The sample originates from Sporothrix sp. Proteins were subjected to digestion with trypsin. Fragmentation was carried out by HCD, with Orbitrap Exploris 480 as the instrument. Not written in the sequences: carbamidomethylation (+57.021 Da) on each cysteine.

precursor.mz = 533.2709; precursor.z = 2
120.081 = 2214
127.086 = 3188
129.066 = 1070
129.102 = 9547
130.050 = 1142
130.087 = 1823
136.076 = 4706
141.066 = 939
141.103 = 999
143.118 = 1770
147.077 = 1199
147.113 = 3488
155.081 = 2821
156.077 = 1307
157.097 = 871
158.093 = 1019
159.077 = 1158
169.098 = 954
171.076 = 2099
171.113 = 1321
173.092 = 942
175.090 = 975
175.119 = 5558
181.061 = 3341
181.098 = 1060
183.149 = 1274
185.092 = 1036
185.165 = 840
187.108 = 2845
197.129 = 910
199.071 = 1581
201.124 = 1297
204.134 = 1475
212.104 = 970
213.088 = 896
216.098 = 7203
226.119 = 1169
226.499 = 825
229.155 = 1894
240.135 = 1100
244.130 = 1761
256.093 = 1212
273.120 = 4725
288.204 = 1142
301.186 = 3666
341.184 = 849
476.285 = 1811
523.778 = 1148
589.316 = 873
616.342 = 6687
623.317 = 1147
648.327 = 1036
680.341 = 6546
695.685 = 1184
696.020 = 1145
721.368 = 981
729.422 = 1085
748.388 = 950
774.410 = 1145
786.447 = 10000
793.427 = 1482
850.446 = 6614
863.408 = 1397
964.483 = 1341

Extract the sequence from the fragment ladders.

From precursor m/z 533.2709 and charge 2+, the neutral mass comes to 1064.527 Da.

y series | from C-terminus | start H2O + H+ (19.018):
y1 175.119: +156.101 = R
y2 288.204: +113.085 = L/I
y4 476.285: +188.081 = a gap that could be G + M, or S + T
y5 623.317: +147.032 = M(+15.99)
y6 680.341: +57.024 = G
y7 793.427: +113.086 = L/I
y8 850.446: +57.019 = G
What remains between the final y ion and the whole peptide (MH+)? 215.09 = a gap that could be N + T, or Q + S

b fragments, read from the N-terminus, starting with one proton (1.007):
b2 216.098: +215.091 = a gap that could be N + T, or Q + S
b3 273.120: +57.022 = G

Together the steps give <gap 215.091>GLGM[Oxidation]<gap 188.081>LR, with each open stretch written as its mass. L = Leu or Ile.

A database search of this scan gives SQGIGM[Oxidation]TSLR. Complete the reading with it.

Gap 215.091 -> SQ (215.091)
Gap 188.081 -> TS (188.080)
Peptide mass: 1064.528 Da (calculated).

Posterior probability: 0.99
Assigned peaks: 175.119 [y1]; 288.204 [y2]; 476.285 [y4]; 623.317 [y5]; 680.341 [y6]; 793.427 [y7]; 850.446 [y8]; 216.098 [b2]; 273.120 [b3]; 158.093 [y1-NH3]; 616.342 [y6-CH4SO]; 729.422 [y7-CH4SO]; 786.447 [y8-CH4SO]; 199.071 [b2-NH3]; 256.093 [b3-NH3]